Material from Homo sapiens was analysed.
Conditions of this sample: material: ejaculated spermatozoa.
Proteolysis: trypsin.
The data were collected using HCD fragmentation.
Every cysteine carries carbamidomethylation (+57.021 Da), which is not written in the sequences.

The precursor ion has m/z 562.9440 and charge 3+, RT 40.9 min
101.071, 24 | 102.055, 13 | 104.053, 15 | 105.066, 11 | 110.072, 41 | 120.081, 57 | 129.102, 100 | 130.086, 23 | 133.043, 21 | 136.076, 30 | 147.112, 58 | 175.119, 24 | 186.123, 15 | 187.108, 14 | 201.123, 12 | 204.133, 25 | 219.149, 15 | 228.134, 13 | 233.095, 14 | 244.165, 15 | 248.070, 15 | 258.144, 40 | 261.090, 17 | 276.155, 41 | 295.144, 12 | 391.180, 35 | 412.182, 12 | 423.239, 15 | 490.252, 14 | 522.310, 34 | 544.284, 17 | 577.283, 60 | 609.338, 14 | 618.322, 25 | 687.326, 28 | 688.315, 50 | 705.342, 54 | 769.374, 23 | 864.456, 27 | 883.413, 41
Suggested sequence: KFFVSCNVQSVDEK
Certainty: high, 99%
Mods: only the fixed ones; Calculated mass: 1685.8083 Da; Explained intensity: 72%; Cleavages seen: 11 of 13
Peak annotations:
129.102 y1-18
577.283 y5
147.112 y1
120.081 immonium F
705.342 y6
688.315 y6-17
883.413 b7
276.155 y2
258.144 y2-18
391.180 y3
522.310 b4
687.326 y6-18
101.071 immonium Q
769.374 b6
130.086 y1-17
133.043 immonium C(cam)
423.239 b3
248.070 internal SC
490.252 y4
609.338 b5
187.108 internal VS
228.134 internal VQ
102.055 immonium E
295.144 internal FF